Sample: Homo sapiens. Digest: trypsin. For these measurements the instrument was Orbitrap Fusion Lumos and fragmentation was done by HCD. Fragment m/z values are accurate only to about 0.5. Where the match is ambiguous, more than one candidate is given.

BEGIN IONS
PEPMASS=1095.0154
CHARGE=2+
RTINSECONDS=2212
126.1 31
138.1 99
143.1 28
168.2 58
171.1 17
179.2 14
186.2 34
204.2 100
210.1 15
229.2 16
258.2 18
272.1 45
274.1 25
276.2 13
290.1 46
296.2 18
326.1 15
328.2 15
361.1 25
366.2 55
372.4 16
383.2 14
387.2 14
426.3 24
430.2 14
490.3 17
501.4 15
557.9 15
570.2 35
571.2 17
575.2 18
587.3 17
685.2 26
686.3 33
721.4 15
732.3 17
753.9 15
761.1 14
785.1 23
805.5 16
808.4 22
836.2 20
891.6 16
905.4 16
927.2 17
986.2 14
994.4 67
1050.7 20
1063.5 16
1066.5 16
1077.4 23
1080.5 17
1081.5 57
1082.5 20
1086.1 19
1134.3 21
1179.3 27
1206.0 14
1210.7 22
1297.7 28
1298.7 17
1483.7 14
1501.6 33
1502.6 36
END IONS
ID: MSAVEGICTSESPVIDHQGTK
Estimated confidence: 0.99
Chemical formula: C90H149N25O34S2; Monoisotopic mass: 2188.0140 Da; Cleavages seen: 10 of 20; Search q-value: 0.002; Organism: Homo sapiens; Order taken from the database: M1-S2, V4-G6, C8-T9, P13-I15, H17-K21
Interpreted peaks: 272.1 [b(3)-H2O], 290.1 [b(3)], 361.1 [a(4)], 570.2 [y(5)], 571.2 [y(5) 13C], 575.2 [b(6)], 685.2 [y(6)], 986.2 [y(19)++], 994.4 [y(9)], 1063.5 [y(10)-H2O], 1081.5 [y(10)], 1082.5 [y(10) 13C], 1086.1 [precursor-H2O++], 1210.7 [y(11)], 1297.7 [y(12)], 1298.7 [y(12) 13C], 1483.7 [y(14)-H2O], 1501.6 [y(14)], 1502.6 [y(14) 13C]